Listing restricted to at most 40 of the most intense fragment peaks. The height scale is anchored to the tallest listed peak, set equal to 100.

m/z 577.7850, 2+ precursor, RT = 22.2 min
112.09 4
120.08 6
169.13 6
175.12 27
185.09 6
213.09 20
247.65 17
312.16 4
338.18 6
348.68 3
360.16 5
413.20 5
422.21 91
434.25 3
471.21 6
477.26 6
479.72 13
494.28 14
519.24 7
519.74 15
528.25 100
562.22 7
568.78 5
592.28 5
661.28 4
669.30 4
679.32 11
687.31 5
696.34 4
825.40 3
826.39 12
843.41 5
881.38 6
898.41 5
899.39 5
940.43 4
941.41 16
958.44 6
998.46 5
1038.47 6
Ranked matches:
1. VPDFSDYRR 0.99
Modified residues: none | Formula: C51H75N15O16 | Monoisotopic mass: 1153.5516 Da | Precursor error: +3.3 ppm | Share of listed intensity explained: 88% | Bond coverage: 6 of 8 | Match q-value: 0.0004 | Source protein: Cytochrome b-c1 complex subunit Rieske, mitochondrial (Uqcrfs1, Q9CR68) | Protein positions: 85-93 | Precursor neutral mass: 1153.555 Da | Order taken from the database: S5-D6, Y7-R8
Assigned peaks:
175.12: y1
494.28: y3
696.34: y5
348.68: y5++
843.41: y6
422.21: y6++
958.44: y7
479.72: y7++
528.25: y8++
312.16: b3
661.28: b6
477.26: y3-NH3
592.28: y4-NH3
679.32: y5-NH3
825.40: y6-H2O
826.39: y6-NH3
413.20: y6-H2O++
940.43: y7-H2O
941.41: y7-NH3
471.21: y7-NH3++
1038.47: y8-NH3
519.24: y8-H2O++
519.74: y8-NH3++
169.13: a2
568.78: prec-H2O++
185.09: int(PD-CO)
213.09: int(PD)
360.16: int(PDF)
562.22: int(PDFSD)
112.09: Imm-R-NH3
120.08: Imm-F

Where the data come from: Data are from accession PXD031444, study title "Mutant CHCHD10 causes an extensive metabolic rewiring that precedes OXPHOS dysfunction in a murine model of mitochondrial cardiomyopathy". Sample species: Mus musculus. Experimental condition: material: heart. Peptides were generated by digestion with trypsin. The instrument was Orbitrap Fusion Lumos, and the fragmentation method was HCD.